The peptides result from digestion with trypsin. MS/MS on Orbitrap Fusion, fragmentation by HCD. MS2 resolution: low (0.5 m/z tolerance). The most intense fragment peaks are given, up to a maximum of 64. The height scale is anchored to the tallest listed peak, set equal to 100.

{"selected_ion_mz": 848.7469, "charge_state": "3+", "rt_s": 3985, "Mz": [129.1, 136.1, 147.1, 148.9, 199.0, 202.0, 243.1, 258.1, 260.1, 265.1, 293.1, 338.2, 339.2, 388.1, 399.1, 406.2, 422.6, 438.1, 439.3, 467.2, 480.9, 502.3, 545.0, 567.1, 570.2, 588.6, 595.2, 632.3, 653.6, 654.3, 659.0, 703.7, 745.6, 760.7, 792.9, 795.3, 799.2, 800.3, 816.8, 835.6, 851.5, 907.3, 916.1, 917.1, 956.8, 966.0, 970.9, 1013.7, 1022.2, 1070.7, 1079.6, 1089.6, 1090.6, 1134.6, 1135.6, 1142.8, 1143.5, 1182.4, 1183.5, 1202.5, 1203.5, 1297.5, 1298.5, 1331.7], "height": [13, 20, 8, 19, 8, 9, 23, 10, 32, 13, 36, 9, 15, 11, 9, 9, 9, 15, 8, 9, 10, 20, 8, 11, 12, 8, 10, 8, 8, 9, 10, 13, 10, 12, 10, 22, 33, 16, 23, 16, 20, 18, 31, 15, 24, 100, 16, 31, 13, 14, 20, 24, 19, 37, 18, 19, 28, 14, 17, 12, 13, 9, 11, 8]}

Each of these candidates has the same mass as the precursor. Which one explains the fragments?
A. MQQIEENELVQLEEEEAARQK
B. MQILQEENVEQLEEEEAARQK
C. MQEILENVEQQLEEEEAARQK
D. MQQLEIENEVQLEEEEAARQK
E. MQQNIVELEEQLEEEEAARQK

Option E: MQQNIVELEEQLEEEEAARQK. b and y ion matches: 11 for A, 10 for B, 10 for C, 11 for D and 15 for E.

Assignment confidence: 99%
Labelled peaks: {"147.1": "y1", "243.1": "b2-NH3", "258.1": "y2-NH3", "260.1": "b2", "388.1": "b3", "480.9": "y8++", "502.3": "y4 or b4", "545.0": "y9++", "792.9": "b13++", "795.3": "y13++", "851.5": "y14++", "916.1": "y15++", "1022.2": "y17++ or b17++", "1089.6": "y9", "1090.6": "y9 isotope", "1143.5": "y19++", "1202.5": "y10"}